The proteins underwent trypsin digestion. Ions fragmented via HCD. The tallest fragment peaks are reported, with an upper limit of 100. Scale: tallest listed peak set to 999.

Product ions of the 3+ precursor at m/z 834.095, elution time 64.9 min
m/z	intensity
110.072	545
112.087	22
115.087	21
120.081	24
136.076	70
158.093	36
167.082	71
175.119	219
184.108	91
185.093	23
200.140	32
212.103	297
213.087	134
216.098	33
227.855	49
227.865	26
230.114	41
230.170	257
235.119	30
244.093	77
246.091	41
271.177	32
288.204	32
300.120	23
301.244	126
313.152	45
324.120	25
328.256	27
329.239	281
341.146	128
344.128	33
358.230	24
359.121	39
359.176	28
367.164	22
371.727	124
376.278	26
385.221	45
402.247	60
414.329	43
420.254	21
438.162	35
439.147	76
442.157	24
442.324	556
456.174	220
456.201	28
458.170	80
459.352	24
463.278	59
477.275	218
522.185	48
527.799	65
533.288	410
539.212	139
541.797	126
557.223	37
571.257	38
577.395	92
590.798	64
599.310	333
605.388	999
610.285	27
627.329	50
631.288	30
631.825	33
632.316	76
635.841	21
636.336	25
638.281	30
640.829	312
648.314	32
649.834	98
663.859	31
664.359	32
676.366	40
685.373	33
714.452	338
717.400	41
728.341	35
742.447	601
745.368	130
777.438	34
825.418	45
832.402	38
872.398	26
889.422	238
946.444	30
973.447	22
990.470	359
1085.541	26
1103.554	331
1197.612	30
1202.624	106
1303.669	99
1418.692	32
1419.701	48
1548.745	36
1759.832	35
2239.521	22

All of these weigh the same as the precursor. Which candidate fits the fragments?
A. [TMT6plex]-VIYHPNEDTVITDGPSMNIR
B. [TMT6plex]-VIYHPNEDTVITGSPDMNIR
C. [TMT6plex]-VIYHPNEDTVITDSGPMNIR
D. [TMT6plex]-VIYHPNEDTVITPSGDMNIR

B = [TMT6plex]-VIYHPNEDTVITGSPDMNIR. For the b and y ions, the match counts are 21 for A, 24 for B, 21 for C and 22 for D.

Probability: 99%
Fragment matches: 110.072 (H immonium), 112.087 (R-NH3 immonium), 136.076 (Y immonium), 158.093 (y1-NH3+), 167.082 (internal-SP-H2O), 175.119 (y1+), 184.108 (internal-PN-CO), 185.093 (internal-SP), 212.103 (internal-PN), 213.087 (internal-PD), 216.098 (internal-NE-CO), 230.170 (intact tag), 235.119 (internal-HP), 244.093 (internal-NE), 246.091 (internal-MN), 271.177 (y2-NH3+), 288.204 (y2+), 300.120 (internal-SPD), 301.244 (a1+), 329.239 (b1+), 341.146 (internal-PNE), 344.128 (internal-PDM), 359.121 (internal-NED), 359.176 (internal-MNI), 371.727 (b4++), 385.221 (y3-NH3+), 402.247 (y3+), 414.329 (a2+), 420.254 (b5++), 442.324 (b2+), 456.174 (internal-PNED), 458.170 (internal-PDMN), 477.275 (b6++), 533.288 (y4+), 541.797 (b7++), 557.223 (internal-PNEDT), 571.257 (internal-PDMNI), 577.395 (a3+), 590.798 (b8-NH3++), 599.310 (b8++), 605.388 (b3+), 631.288 (y5-NH3+), 640.829 (b9-H2O++), 648.314 (y5+), 649.834 (b9++), 714.452 (a4+), 728.341 (y6-NH3+), 742.447 (b4+), 745.368 (y6+), 832.402 (y7+), 872.398 (y8-NH3+), 889.422 (y8+), 973.447 (y9-NH3+), 990.470 (y9+), 1085.541 (y10-H2O+), 1103.554 (y10+), 1197.612 (b8+), 1202.624 (y11+), 1303.669 (y12+), 1418.692 (y13+), 1419.701 (y13+ iso1)